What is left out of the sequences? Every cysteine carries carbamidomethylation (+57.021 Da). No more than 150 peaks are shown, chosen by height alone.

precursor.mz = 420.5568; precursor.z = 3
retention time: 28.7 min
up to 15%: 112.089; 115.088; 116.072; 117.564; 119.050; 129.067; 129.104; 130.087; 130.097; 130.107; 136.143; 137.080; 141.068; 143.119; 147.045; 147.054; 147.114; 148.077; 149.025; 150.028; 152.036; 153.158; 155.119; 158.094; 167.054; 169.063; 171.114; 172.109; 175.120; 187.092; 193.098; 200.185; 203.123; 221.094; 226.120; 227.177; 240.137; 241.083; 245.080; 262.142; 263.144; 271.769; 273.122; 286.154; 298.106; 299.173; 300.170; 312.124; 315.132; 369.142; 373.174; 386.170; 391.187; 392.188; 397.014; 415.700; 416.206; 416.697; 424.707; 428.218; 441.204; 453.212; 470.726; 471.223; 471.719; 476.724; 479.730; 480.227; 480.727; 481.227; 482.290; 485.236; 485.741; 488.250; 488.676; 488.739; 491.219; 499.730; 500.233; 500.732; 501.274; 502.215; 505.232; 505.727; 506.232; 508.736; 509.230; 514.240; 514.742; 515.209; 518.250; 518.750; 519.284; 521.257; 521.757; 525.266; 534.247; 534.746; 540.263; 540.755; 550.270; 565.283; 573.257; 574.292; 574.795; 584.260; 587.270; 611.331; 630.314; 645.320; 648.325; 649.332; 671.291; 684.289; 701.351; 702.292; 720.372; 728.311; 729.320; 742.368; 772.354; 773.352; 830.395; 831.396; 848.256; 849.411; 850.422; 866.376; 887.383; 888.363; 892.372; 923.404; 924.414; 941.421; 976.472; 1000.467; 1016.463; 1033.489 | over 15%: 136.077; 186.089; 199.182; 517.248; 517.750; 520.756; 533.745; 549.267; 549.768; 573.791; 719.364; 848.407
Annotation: y1 = 147.11; y2 = 262.14; y3 = 391.19; y4 = 519.28; y5 = 648.33; y6 = 719.36; y7 = 848.41; y7 2+ = 424.71; y8 = 976.47; y8 2+ = 488.74; y9 = 1033.49; y9 2+ = 517.25; y10 2+ = 573.79; b2 = 227.18; y1-H2O = 129.10; y1-NH3 = 130.09; y3-H2O = 373.17; y4-H2O = 501.27; y5-H2O = 630.31; y6-H2O = 701.35; y7-H2O = 830.40; y7-H2O 2+ = 415.70; y8-H2O 2+ = 479.73; y8-NH3 2+ = 480.23; y9-NH3 = 1016.46; y9-NH3 2+ = 508.74; y10-NH3 2+ = 565.28; a2 = 199.18; int. LGQ = 299.17; int. GQE = 315.13; int. GQEA = 386.17; int. LGQE = 428.22; y1-H2O isotope = 130.11; a2 isotope = 200.19; y2 isotope = 263.14; y3 isotope = 392.19; y8-NH3 2+ isotope = 480.73; y8-NH3 2+ 2nd isotope = 481.23; y9 2+ isotope = 517.75; y9 2+ 2nd isotope = 518.25; y9 2+ 3rd isotope = 518.75; y10 2+ isotope = 574.29; y10 2+ 2nd isotope = 574.80; y5 isotope = 649.33; y6 isotope = 720.37; y7-H2O isotope = 831.40; y7 isotope = 849.41; y7 2nd isotope = 850.42
Possible peptides:
* LLGQEAEKEDK (very high, 99%)
Molecular formula: C53H90N14O21
Monoisotopic mass: 1258.6405 Da
Cleavages seen: 10 of 10
Taxon: Homo sapiens
Neutral mass: 1258.649 Da
Residues the ladder does not order: none

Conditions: Species: Homo sapiens. Frag. method: HCD.